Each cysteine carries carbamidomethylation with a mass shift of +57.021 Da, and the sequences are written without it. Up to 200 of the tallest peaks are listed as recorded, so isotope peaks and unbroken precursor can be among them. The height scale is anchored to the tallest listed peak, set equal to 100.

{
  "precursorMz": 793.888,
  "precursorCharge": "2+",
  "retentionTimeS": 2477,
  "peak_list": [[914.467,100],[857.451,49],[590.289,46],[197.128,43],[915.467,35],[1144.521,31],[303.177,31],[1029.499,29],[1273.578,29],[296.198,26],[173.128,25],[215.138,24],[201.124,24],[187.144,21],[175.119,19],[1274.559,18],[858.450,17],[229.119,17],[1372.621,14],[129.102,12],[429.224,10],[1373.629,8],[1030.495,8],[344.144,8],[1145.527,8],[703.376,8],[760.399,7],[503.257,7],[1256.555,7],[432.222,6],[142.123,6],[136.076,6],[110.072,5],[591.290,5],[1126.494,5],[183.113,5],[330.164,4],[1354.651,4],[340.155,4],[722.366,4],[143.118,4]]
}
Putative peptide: LTVEDDGPGLSAEQR (confidence 0.99)
Cleavages seen: 13 of 14
Measured neutral mass: 1585.761 Da
Marked peaks: 914.467 y9, 857.451 y8, 590.289 y5, 197.128 b2-18, 915.467 y9 13C, 1144.521 y11, 303.177 y2, 1029.499 y10, 1273.578 y12, 296.198 b3-18, 173.128 int TV-28, 215.138 b2, 201.124 int TV, 187.144 a2, 175.119 y1, 858.450 y8 13C, 229.119 int VE, 1372.621 y13, 429.224 y8^2+, 1373.629 y13 13C, 1030.495 y10 13C, 344.144 int VED, 1145.527 y11 13C, 703.376 y6, 760.399 y7, 503.257 y4, 1256.555 y12-17, 432.222 y3, 591.290 y5 13C, 1126.494 y11-18, 183.113 int TV-18, 330.164 int TVE

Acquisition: The sample comes from Hyphomicrobium sp. MC8b. Conditions of this sample: strain: MC8b; material: cells; medium: mineral minimal medium; time: exponential phase; genome: PRJEB40967. The protease used was trypsin. Recorded on Q Exactive HF.